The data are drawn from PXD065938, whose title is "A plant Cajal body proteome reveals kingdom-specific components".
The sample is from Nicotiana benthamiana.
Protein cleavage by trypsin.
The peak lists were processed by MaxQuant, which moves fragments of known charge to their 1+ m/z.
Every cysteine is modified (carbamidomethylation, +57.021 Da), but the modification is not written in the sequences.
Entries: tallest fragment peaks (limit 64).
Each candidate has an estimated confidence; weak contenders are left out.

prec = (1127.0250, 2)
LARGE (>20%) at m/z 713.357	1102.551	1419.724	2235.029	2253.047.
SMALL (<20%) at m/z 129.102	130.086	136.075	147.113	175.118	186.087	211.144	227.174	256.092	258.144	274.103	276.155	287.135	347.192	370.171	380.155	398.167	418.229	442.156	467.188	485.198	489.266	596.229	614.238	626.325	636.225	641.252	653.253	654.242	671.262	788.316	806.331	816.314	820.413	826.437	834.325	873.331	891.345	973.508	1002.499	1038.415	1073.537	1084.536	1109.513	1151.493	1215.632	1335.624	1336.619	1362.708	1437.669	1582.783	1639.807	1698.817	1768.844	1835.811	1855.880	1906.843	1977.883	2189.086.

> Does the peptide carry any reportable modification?
Yes; cyclisation to pyroglutamate on the N-terminus.

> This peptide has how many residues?
It has 21 residues.

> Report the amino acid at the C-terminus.
It is lysine (K).

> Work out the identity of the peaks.
y1 +K at 147.113, y2 +E at 276.155, y3 +A at 347.192, y4 +A at 418.229, y5 +A at 489.266, y6 +H at 626.325, y7 +S at 713.357, y8 +I at 826.437, y9 +F at 973.508, y10 +E at 1102.551, y11 +I at 1215.632, y12 +F at 1362.708, y13 +G at 1419.724, y14 +Y at 1582.783, y15 +G at 1639.807, y15++ at 820.413, y16 +E at 1768.844, y17 +S at 1855.880, b4 at 398.167, b5 +S at 485.198, b6 +E at 614.238, b7 +G at 671.262, b8 +Y at 834.325, b9 +G at 891.345, b10 +F at 1038.415, b11 +I at 1151.493, b17 at 1835.811, b18 +A at 1906.843, b19 +A at 1977.883, y1-H2O at 129.102, y1-NH3 at 130.086, y2-H2O at 258.144, y10-H2O at 1084.536, b4-H2O at 380.155, b5-H2O at 467.188, b6-H2O at 596.229, b7-H2O at 653.253, b7-NH3 at 654.242, b8-H2O at 816.314, b9-H2O at 873.331, a4 at 370.171, a8 at 806.331, precursor at 2253.047, GQ internal at 186.087, SEG-H2O internal at 256.092, SEG internal at 274.103, TGQ internal at 287.135, Imm-Y at 136.075

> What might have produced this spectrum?
(pyro)-QTGQSEGYGFIEFISHAAAEK - firm

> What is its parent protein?
Polyadenylate-binding protein RBP45-like (LOC104236730, A0A1U7XAA1, Nicotiana sylvestris), residues 112 to 132; the same sequence is also encoded elsewhere (other genes: 2).

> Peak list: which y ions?
y1, y2, y3, y4, y5, y6, y7, y8, y9, y10, y11, y12, y13, y14, y15, y16 and y17.

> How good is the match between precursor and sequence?
Error -1.4 ppm vs. calculated m/z 1127.0266.